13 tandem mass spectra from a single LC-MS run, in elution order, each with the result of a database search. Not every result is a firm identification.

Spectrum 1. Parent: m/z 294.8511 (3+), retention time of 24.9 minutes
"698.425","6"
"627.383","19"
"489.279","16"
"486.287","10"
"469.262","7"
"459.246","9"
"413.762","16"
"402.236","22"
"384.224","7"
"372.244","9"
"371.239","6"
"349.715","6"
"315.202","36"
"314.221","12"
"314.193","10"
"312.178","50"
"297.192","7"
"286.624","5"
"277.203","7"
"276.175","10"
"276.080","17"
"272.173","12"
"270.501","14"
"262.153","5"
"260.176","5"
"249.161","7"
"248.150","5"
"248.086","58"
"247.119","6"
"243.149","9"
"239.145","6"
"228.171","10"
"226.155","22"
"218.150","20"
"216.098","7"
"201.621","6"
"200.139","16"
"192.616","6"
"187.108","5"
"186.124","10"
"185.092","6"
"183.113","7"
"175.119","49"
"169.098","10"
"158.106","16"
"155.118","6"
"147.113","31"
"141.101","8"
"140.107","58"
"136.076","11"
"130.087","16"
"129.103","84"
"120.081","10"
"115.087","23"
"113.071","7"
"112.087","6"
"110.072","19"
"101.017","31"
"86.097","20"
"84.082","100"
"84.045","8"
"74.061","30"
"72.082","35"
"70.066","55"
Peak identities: P immonium (70.07), y1^2 (74.06), K-17 immonium (84.08), y1-18 (129.10), y1-17 (130.09), y1 (147.11), y3^2 (158.11), y4-18^2 (192.62), y2-18 (200.14), y4^2 (201.62), y2 (218.15), a2 (228.17), y3-18 (297.19), y6^2 (314.19), y3 (315.20), y7^2 (349.72), y4-18 (384.22), y4 (402.24), y6 (627.38), y7 (698.43)
Peptide call: K[+56.0262]APKSPAK (0.80) or [+56.0262]-KAPKSPAK (0.10)
Protein: Histone H1.4 (H1-4, P10412)
Precursor neutral mass: 881.531 Da

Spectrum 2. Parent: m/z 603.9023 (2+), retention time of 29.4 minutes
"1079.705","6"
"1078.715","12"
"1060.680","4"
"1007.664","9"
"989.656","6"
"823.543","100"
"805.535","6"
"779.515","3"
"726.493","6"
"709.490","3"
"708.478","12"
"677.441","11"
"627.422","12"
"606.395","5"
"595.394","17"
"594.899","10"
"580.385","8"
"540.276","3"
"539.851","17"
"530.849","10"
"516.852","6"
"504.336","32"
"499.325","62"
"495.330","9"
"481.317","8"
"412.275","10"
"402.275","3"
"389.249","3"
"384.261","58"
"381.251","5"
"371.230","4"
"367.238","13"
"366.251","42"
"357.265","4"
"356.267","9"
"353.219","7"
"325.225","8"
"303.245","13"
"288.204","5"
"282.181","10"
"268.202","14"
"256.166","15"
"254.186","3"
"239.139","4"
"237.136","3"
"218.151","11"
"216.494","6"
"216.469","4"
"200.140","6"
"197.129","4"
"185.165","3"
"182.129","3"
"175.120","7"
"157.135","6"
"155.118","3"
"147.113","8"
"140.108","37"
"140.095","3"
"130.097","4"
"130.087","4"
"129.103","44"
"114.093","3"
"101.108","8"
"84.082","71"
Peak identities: K-17 immonium (84.08), a1 (101.11), y1-18 (129.10), y1-17 (130.09), y1 (147.11), b2-18 (182.13), int(PV) (197.13), b2 (200.14), y2 (218.15), int(AK[+56.0262]) (256.17), b5-17^2 (282.18), int(PVK) (325.23), int(AK[+56.0262]P) (353.22), a3 (356.27), b3-18 (366.25), b3-17 (367.24), int(K[+56.0262]PV) (381.25), b3 (384.26), y3 (402.28), y7^2 (412.28), b4 (481.32), b8^2 (495.33), y4 (499.33), y8^2 (504.34), b9^2 (530.85), y9^2 (539.85), b5 (580.39), precursor-18^2 (594.90), precursor-17^2 (595.39), y5 (627.42), int(PVKPK[+56.0262]A) (677.44), b6 (708.48), y6 (726.49), b7 (805.54), y7 (823.54), b8 (989.66), y8 (1007.66), b9 (1060.68)
Peptide call: KAK[+56.0262]PVKPK[+56.0262]AK (0.90)
Chemical formula: C57H103N15O13
Bonds covered: 9 of 9
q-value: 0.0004
Protein: Histone H1.0 (H1-0, P07305)
Precursor neutral mass: 1205.790 Da

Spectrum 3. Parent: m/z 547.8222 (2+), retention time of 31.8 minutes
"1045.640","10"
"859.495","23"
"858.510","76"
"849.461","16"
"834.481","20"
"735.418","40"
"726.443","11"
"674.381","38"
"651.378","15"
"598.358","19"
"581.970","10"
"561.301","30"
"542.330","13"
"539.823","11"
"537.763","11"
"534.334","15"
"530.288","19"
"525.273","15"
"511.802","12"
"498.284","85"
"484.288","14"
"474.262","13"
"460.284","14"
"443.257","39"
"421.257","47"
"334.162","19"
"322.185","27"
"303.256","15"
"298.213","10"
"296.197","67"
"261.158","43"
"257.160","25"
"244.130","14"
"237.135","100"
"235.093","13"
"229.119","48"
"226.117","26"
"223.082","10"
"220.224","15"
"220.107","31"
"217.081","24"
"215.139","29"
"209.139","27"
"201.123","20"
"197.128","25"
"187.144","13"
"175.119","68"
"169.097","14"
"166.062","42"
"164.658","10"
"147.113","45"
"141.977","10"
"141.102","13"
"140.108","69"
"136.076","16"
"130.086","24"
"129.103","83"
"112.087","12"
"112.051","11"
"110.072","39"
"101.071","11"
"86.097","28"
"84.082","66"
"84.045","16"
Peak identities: K-17 immonium (84.08), L/I immonium (86.10), H immonium (110.07), y1-18 (129.10), y1-17 (130.09), y1 (147.11), a2 (209.14), b2 (237.14), y2-17 (244.13), y2 (261.16), b3 (421.26), y4 (474.26), y8^2 (498.28), b4 (534.33), y5 (561.30), y6 (674.38), b6 (735.42), b7 (834.48), y7 (858.51)
Peptide call: VHK[+56.0262]ISNVNK (0.90)
Chemical formula: C48H83N15O14
Bonds covered: 8 of 8
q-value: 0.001
Protein: Alpha-actinin-1 (ACTN1, P12814)
Precursor neutral mass: 1093.630 Da

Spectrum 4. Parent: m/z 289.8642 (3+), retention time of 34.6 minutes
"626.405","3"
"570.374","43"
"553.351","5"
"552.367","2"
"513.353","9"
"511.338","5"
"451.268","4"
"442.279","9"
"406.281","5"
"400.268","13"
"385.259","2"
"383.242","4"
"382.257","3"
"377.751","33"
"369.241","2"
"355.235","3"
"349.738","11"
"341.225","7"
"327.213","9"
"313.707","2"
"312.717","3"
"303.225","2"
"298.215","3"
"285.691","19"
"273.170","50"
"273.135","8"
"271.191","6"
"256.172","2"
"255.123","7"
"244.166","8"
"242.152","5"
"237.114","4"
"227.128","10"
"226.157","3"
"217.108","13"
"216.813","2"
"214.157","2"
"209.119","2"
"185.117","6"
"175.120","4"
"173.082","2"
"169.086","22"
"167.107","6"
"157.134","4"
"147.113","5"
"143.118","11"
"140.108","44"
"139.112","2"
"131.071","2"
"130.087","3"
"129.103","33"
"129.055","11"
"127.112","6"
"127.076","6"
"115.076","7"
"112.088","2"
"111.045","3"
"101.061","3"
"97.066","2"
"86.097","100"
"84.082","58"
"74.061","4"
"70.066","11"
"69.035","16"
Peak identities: P immonium (70.07), y1^2 (74.06), K-17 immonium (84.08), L/I immonium (86.10), R-17 immonium (112.09), y1-18 (129.10), y1-17 (130.09), y1 (147.11), y2-18 (226.16), y2 (244.17), y5^2 (285.69), b2 (298.22), b5^2 (312.72), int(GIR) (327.21), b3 (355.24), y6-17^2 (369.24), y6^2 (377.75), y3-18 (382.26), y3-17 (383.24), y3 (400.27), int(K[+56.0262]GIR) (511.34), y4 (513.35), y5-17 (553.35), y5 (570.37)
Peptide call: LK[+56.0262]GIRPK (0.90)
Chemical formula: C40H74N12O9
Bonds covered: 6 of 6
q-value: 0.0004
Protein: Ribosome biogenesis regulatory protein homolog (RRS1, Q15050)
Precursor neutral mass: 866.571 Da

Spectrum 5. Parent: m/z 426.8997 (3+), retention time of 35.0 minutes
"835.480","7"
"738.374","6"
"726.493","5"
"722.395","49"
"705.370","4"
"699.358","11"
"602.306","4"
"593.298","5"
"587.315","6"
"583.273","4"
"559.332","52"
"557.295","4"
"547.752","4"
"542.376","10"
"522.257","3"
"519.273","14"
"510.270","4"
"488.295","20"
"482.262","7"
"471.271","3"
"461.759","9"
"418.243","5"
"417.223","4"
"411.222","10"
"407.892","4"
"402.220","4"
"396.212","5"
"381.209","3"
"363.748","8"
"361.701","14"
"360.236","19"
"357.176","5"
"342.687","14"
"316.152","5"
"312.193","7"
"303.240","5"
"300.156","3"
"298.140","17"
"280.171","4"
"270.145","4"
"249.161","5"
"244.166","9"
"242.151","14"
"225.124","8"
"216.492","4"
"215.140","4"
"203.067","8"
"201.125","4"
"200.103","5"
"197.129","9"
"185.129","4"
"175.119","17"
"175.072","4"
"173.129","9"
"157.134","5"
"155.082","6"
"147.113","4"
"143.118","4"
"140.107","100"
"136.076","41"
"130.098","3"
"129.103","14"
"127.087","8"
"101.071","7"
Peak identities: Q immonium (101.07), Y immonium (136.08), int(SL-28) (173.13), int(DS-28) (175.07), y1 (175.12), int(AQ) (200.10), int(SL) (201.13), int(DS) (203.07), b2-17 (225.12), b2 (242.15), b5-18^2 (270.15), y5^2 (280.17), int(DSL-18) (298.14), int(K[+56.0262]D) (300.16), int(DSL) (316.15), b3 (357.18), y3 (360.24), y6^2 (361.70), y10^3 (407.89), y7^2 (418.24), y8^2 (461.76), y4-17 (471.27), y4 (488.30), y9-18^2 (510.27), y9^2 (519.27), b5 (557.30), y5 (559.33), y6-17 (705.37), y6 (722.40), y7 (835.48)
Peptide call: GK[+56.0262]DSLYAQGKR (0.90)
Chemical formula: C55H91N17O18
Bonds covered: 9 of 10
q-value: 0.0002
Protein: Large ribosomal subunit protein eL42 (RPL36A, P83881)
Precursor neutral mass: 1277.677 Da

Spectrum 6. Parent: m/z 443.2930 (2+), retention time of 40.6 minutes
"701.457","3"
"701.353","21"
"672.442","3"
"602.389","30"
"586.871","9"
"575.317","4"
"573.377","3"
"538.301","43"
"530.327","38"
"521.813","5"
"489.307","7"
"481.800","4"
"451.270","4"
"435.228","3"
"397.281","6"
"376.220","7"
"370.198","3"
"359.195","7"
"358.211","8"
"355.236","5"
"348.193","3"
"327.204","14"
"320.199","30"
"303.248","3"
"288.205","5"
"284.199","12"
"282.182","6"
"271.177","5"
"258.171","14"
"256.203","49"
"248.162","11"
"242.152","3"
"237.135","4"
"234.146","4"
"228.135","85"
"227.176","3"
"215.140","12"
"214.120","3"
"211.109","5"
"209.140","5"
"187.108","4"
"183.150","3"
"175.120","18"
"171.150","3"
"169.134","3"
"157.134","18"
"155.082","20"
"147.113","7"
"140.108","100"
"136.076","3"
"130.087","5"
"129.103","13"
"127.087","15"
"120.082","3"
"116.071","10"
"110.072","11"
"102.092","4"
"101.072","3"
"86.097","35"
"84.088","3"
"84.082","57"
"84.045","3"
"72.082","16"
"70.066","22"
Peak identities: V immonium (72.08), Q-17 immonium (84.05), K-17 immonium (84.08), L/I immonium (86.10), Q immonium (101.07), y1-18 (129.10), y1-17 (130.09), y1 (147.11), a1 (157.13), y2 (248.16), a2 (256.20), b2 (284.20), int(LIQ) (355.24), y3-18 (358.21), y3-17 (359.20), y3 (376.22), b3 (397.28), y4 (489.31), y5 (602.39), y6 (701.46)
Peptide call: K[+56.0262]VLIQTK (0.75) or another sequence or form (0.25)
Precursor neutral mass: 884.571 Da

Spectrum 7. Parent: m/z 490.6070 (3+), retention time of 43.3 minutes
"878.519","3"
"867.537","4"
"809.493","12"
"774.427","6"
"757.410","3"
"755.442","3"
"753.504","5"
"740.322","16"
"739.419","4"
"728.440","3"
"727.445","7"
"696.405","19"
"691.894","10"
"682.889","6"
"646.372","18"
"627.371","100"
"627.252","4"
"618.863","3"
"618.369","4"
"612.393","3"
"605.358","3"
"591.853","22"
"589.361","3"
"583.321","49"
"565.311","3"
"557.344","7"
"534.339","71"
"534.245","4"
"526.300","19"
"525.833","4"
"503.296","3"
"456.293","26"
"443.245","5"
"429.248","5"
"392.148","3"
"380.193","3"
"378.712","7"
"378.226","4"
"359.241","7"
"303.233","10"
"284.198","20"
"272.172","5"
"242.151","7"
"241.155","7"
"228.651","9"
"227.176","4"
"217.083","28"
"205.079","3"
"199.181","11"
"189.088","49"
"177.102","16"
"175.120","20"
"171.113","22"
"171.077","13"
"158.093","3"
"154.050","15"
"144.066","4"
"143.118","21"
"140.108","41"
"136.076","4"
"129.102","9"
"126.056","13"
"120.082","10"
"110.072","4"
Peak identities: int(GL-28) (143.12), y1-17 (158.09), int(GL) (171.11), y1 (175.12), a2 (189.09), b2 (217.08), y4^2 (228.65), y3 (359.24), y4 (456.29), y9^2 (534.34), y5 (557.34), y10^2 (591.85), y11-18^2 (618.37), y11-17^2 (618.86), y11^2 (627.37), y12-18^2 (682.89), y12^2 (691.89), y7 (727.45)
Peptide call: SEADK[+56.0262]RGLTPLAR (0.85) or another sequence or form (0.15)
Chemical formula: C62H108N20O21
Bonds covered: 9 of 12
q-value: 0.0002
Protein: Acetyl-CoA acetyltransferase, cytosolic (ACAT2, Q9BWD1)
Precursor neutral mass: 1468.799 Da

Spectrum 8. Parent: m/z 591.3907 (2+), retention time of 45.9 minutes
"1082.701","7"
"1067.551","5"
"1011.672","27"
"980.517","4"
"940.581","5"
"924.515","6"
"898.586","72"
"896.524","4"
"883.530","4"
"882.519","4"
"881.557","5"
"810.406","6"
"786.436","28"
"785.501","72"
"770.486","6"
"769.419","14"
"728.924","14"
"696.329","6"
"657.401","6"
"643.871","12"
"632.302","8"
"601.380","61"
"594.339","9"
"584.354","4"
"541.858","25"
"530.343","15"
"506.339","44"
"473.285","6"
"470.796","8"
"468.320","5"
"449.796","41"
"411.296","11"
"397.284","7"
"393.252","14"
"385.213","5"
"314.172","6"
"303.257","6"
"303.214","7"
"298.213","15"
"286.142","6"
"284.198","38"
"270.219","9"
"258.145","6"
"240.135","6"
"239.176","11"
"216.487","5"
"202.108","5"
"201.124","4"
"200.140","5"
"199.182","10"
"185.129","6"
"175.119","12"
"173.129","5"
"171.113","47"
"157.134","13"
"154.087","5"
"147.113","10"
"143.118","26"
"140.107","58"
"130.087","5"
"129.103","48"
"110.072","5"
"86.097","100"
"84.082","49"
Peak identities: K-17 immonium (84.08), L/I immonium (86.10), y1-18 (129.10), y1-17 (130.09), a2 (143.12), y1 (147.11), int(AI-28) (157.13), b2 (171.11), int(AI) (185.13), int(LK[+56.0262]-28) (270.22), b3 (284.20), int(LK[+56.0262]) (298.21), y2 (303.21), y6^2 (393.25), b4 (397.28), int(ILK[+56.0262]) (411.30), y7^2 (449.80), y8^2 (506.34), y4 (530.34), y9^2 (541.86), y5-17 (584.35), y5 (601.38), y6 (785.50), y7-17 (881.56), y7 (898.59), y8 (1011.67), y9 (1082.70)
Peptide call: VAILK[+56.0262]ANLRK (0.90)
Chemical formula: C54H100N16O13
Bonds covered: 8 of 9
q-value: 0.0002
Protein: Transitional endoplasmic reticulum ATPase (VCP, P55072)
Precursor neutral mass: 1180.767 Da

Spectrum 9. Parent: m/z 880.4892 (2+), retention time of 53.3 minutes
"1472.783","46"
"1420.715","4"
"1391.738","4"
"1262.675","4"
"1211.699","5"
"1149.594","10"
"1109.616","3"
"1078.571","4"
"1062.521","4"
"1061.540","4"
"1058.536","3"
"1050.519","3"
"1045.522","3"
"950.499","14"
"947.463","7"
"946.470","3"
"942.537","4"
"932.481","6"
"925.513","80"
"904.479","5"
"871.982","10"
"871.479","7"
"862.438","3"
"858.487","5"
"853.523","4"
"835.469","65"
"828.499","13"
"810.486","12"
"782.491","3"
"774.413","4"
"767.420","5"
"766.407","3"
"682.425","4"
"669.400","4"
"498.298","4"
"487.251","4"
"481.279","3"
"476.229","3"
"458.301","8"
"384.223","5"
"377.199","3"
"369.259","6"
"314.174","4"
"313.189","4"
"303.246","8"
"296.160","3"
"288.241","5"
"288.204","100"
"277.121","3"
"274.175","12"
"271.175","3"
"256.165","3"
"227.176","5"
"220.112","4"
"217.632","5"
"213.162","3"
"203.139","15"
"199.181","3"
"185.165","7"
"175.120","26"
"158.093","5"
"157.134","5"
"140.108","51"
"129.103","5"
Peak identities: y1-17 (158.09), y1 (175.12), a2 (185.17), b2 (213.16), y2-17 (271.18), y2 (288.20), int(EIA-18) (296.16), int(IAQ) (313.19), int(EIA) (314.17), b3 (369.26), b4-17 (481.28), y4-17 (487.25), b4 (498.30), b6 (682.43), y12^2 (774.41), a7 (782.49), b7 (810.49), y6 (835.47), precursor-18^2 (871.48), precursor-17^2 (871.98), b8 (925.51), y7-18 (932.48), y7 (950.50), y8-17 (1061.54), y8 (1078.57), y9 (1149.59), y10 (1262.68), y11 (1391.74), b12 (1472.78)
Peptide call: LVREIAQDFK[+56.0262]TDLR (0.90)
Chemical formula: C78H130N22O24
Bonds covered: 9 of 13
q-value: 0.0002
Precursor neutral mass: 1758.964 Da

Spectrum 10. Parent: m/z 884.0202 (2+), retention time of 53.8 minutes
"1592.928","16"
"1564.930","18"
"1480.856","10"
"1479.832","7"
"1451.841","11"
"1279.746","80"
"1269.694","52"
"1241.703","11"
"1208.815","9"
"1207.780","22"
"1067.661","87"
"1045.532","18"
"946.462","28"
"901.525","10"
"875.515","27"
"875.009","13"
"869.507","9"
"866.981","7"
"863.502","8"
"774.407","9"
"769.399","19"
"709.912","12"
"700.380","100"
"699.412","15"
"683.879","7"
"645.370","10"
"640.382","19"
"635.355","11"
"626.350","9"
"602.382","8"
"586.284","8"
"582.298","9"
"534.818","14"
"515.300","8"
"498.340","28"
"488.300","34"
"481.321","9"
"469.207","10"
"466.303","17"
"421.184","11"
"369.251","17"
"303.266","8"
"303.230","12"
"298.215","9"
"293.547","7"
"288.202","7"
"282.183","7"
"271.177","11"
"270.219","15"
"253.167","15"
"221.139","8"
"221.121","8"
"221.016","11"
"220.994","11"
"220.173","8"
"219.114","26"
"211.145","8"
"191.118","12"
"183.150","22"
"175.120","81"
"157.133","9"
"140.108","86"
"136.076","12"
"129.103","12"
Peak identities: y1 (175.12), int(PI-28) (183.15), a2 (191.12), int(PI) (211.15), b2 (219.11), y2-17 (271.18), y2 (288.20), int(K[+56.0262]K[+56.0262]) (369.25), y4-17 (481.32), b4 (488.30), y4 (498.34), b8^2 (534.82), b10-18^2 (626.35), b10^2 (635.36), y10^2 (640.38), b11^2 (683.88), y6 (699.41), b6 (700.38), y11-17^2 (709.91), precursor-18^2 (875.01), precursor-17^2 (875.52), y8 (1067.66), a10 (1241.70), b10 (1269.69), y10 (1279.75), a12 (1451.84), b12 (1479.83), a13 (1564.93), b13 (1592.93)
Peptide call: FAIRPDK[+56.0262]K[+56.0262]SNPIIR (0.90)
Chemical formula: C81H135N23O21
Bonds covered: 8 of 13
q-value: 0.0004
Protein: NADH-cytochrome b5 reductase 3 (CYB5R3, P00387)
Precursor neutral mass: 1766.026 Da

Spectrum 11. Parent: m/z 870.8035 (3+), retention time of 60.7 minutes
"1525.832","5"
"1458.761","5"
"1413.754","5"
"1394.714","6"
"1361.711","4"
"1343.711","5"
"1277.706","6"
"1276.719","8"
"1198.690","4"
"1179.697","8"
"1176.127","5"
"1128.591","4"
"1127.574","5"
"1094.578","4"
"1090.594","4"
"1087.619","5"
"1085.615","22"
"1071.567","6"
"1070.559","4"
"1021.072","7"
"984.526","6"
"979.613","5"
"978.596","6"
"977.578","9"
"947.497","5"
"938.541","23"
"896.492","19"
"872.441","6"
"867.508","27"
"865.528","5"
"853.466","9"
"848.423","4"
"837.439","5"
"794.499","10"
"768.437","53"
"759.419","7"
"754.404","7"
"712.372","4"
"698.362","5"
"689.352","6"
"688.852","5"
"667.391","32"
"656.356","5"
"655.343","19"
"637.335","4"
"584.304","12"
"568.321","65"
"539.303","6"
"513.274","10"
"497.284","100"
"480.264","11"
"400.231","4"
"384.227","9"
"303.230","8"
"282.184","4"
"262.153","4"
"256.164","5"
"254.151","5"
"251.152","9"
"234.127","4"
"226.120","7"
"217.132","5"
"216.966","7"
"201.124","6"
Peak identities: int(SL) (201.12), int(PGA) (226.12), b4 (384.23), y4 (400.23), y5-17 (480.26), y5 (497.28), b5 (513.27), y6 (568.32), b6 (584.30), b7-18 (637.34), b7 (655.34), y7 (667.39), b8 (712.37), b16-18^2 (754.40), y8 (768.44), y9 (867.51), b18^2 (872.44), b9 (896.49), y10 (938.54), b11 (1070.56), y11 (1085.62), b12 (1127.57), y12 (1198.69), b15-18 (1394.71)
Peptide call: GAAK[+56.0262]EAAGK[+56.0262]SSGPTSLFAVTVAPPGAR (0.85) or another sequence or form (0.15)
Chemical formula: C115H188N32O37
Bonds covered: 17 of 26
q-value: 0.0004
Protein: Heterogeneous nuclear ribonucleoprotein U (HNRNPU, Q00839)
Precursor neutral mass: 2609.389 Da

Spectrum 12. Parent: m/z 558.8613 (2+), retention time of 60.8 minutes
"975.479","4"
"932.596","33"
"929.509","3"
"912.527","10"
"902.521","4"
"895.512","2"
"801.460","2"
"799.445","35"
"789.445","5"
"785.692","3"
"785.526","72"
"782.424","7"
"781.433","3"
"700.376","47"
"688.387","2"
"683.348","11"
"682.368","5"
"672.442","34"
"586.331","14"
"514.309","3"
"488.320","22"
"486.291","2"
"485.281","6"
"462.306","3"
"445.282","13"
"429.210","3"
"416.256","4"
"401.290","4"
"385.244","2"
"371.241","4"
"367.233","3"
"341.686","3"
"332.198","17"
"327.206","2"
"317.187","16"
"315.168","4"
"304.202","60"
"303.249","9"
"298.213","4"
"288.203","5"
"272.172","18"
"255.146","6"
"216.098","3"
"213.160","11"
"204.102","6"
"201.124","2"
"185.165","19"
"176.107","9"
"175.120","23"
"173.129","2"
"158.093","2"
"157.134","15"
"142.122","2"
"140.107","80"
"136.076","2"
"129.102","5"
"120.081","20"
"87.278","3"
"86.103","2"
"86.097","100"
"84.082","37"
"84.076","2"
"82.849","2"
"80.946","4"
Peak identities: L/I immonium (86.10), F immonium (120.08), a1 (157.13), y1-17 (158.09), int(SL-28) (173.13), y1 (175.12), int(SL) (201.12), y2 (288.20), int(LK[+56.0262]) (298.21), a2 (304.20), b2-17 (315.17), b2 (332.20), int(LK[+56.0262]S-18) (367.23), int(LK[+56.0262]S) (385.24), y3 (401.29), b3 (445.28), y4 (488.32), y5 (672.44), y6 (785.53), y7 (932.60)
Peptide call: K[+56.0262]FLK[+56.0262]SLIR (0.90)
Chemical formula: C54H93N13O12
Bonds covered: 7 of 7
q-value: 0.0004
Protein: Protein FAM118A (FAM118A, Q9NWS6)
Precursor neutral mass: 1115.708 Da

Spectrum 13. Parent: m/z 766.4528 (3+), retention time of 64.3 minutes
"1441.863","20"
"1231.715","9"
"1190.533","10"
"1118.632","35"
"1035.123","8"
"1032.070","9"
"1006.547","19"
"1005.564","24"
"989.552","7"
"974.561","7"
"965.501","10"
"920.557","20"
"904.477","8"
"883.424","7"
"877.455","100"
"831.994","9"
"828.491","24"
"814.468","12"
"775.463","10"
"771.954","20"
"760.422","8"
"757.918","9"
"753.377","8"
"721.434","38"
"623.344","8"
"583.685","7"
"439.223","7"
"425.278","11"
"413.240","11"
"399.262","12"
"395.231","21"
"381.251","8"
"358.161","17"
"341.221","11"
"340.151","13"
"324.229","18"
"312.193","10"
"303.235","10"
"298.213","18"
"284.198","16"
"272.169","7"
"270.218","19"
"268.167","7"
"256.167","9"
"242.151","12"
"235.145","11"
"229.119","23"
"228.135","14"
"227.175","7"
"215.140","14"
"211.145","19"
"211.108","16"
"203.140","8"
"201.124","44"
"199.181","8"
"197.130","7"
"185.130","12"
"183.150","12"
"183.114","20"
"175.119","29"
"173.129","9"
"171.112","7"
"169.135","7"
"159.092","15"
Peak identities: y1 (175.12), int(PL-28) (183.15), int(LT-18) (197.13), int(LI-28) (199.18), a2 (201.12), b2-18 (211.11), int(PL) (211.15), int(LT) (215.14), int(LI) (227.18), b2 (229.12), int(K[+56.0262]L-28) (270.22), int(VK[+56.0262]) (284.20), int(K[+56.0262]L) (298.21), int(LTP) (312.19), int(PLI) (324.23), b3-18 (340.15), b3 (358.16), int(K[+56.0262]LT-18) (381.25), int(EVK[+56.0262]-18) (395.23), int(K[+56.0262]LT) (399.26), int(EVK[+56.0262]) (413.24), int(LTPL) (425.28), b5-18 (623.34), y13^2 (721.43), y14^2 (771.95), y15^2 (828.49), y8 (877.46), y16^2 (920.56), y10 (1118.63), y11 (1231.72), y13 (1441.86)
Peptide call: EVEVK[+56.0262]LTPLILKPFGNSISR as its M+1 isotope (0.90)
Chemical formula: C106H178N26O30
Bonds covered: 10 of 19
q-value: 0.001
Protein: Delta(14)-sterol reductase LBR (LBR, Q14739)
Precursor neutral mass: 2296.337 Da (M+1 peak)

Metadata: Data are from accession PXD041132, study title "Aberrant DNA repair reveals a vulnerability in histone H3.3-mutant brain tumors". Sampled organism(s): Homo sapiens. The digest was prepared with trypsin. Tandem mass spectra were obtained on Q Exactive HF by means of HCD fragmentation.